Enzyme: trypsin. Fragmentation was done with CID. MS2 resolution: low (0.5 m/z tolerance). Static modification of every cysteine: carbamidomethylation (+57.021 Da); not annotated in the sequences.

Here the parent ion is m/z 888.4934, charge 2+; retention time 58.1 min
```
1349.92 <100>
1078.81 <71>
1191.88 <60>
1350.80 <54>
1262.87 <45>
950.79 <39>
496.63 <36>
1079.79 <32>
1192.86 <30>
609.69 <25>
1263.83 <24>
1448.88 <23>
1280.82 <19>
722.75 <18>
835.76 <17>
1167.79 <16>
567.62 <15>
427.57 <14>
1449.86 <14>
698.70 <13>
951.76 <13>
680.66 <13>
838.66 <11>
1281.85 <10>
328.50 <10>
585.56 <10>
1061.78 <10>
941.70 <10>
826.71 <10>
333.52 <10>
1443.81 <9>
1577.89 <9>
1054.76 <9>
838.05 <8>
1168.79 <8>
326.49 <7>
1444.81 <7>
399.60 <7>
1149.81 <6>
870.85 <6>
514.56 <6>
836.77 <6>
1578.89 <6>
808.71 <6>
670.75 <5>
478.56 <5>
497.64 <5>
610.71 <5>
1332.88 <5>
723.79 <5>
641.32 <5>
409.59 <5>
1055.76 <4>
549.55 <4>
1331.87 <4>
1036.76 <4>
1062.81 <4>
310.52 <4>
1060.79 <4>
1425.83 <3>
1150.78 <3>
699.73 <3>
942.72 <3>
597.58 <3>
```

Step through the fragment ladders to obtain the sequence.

The precursor appears at m/z 888.4934 with charge 2+; its neutral mass is 1774.972 Da.

y series | from C-terminus | start H2O + H+ (19.018):
y? 333.52: +314.50 = tentatively K/Q + W, order unknown
y? 496.63: +163.11 = Y
y? 609.69: +113.06 = L/I
y? 722.75: +113.06 = L/I
y? 835.76: +113.01 = L/I
y? 950.79: +115.03 = D
y? 1078.81: +128.02 = K/Q
y? 1191.88: +113.07 = L/I
y? 1262.87: +70.99 = A
y? 1349.92: +87.05 = S
y? 1448.88: +98.96 = V
y? 1577.89: +129.01 = E
What remains between the final y ion and the whole peptide (MH+)? 198.09 = tentatively P + T, or V + V, order unknown

Take a proton (1.007) as the start and read the b series from the N-terminus:
b? 328.50: +327.49 = a gap of unknown composition
b? 427.57: +99.07 = V
b? 514.56: +86.99 = S
b? 585.56: +71.00 = A
b? 698.70: +113.14 = L/I
b? 826.71: +128.01 = K/Q
b? 941.70: +114.99 = D
b? 1054.76: +113.06 = L/I
b? 1167.79: +113.03 = L/I
b? 1280.82: +113.03 = L/I
b? 1443.81: +162.99 = Y
From the last b ion to the whole peptide (MH+ - H2O): 314.16 = tentatively K/Q + W, order unknown

What the steps support is [gap 198.09]EVSAL(K/Q)DLLLY[gap 314.50]; they leave the rest open. Leu and Ile weigh the same, so both are written L.

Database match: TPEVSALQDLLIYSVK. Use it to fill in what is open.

198.09: TP, 198.100 by calculation
314.50: SVK, 314.195 by calculation
Whole peptide: calculated 1774.972 Da, measured 1774.972.

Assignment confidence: high, 99%
Fragment ions: 310.52 -> b3-H2O, 328.50 -> b3, 333.52 -> y3, 399.60 -> a4, 409.59 -> b4-H2O, 427.57 -> b4, 478.56 -> y4-H2O, 496.63 -> y4, 497.64 -> y4 M+1, 514.56 -> b5, 567.62 -> b6-H2O, 585.56 -> b6, 609.69 -> y5, 610.71 -> y5 M+1, 670.75 -> a7, 680.66 -> b7-H2O, 698.70 -> b7, 699.73 -> b7 M+1, 722.75 -> y6, 723.79 -> y6 M+1, 808.71 -> b8-H2O, 826.71 -> b8, 835.76 -> y7, 836.77 -> y7 M+1, 941.70 -> b9, 942.72 -> b9 M+1, 950.79 -> y8, 951.76 -> y8 M+1, 1036.76 -> b10-H2O, 1054.76 -> b10, 1055.76 -> b10 M+1, 1060.79 -> y9-H2O, 1061.78 -> y9-NH3, 1062.81 -> y9-NH3 M+1, 1078.81 -> y9, 1079.79 -> y9 M+1, 1149.81 -> b11-H2O, 1167.79 -> b11, 1168.79 -> b11 M+1, 1191.88 -> y10, 1192.86 -> y10 M+1, 1262.87 -> y11, 1263.83 -> y11 M+1, 1280.82 -> b12, 1281.85 -> b12 M+1, 1331.87 -> y12-H2O, 1332.88 -> y12-NH3, 1349.92 -> y12, 1350.80 -> y12 M+1, 1425.83 -> b13-H2O, 1443.81 -> b13, 1444.81 -> b13 M+1, 1448.88 -> y13, 1449.86 -> y13 M+1, 1577.89 -> y14, 1578.89 -> y14 M+1